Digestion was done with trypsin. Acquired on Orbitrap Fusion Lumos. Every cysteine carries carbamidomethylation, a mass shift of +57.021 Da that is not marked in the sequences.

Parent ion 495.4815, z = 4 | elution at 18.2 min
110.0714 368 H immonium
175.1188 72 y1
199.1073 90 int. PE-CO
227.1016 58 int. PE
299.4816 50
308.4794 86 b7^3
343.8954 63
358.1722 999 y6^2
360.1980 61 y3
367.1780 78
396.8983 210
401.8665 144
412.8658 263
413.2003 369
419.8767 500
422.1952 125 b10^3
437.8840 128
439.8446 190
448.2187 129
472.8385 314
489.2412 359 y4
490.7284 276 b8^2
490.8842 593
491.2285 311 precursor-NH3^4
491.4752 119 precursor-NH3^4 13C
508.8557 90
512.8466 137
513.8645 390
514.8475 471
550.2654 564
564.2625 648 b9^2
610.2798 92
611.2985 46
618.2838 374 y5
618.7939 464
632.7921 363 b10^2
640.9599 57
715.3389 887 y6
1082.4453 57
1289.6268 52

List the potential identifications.
#1 RRPESCHGFHPEENAR (near certain, 99%)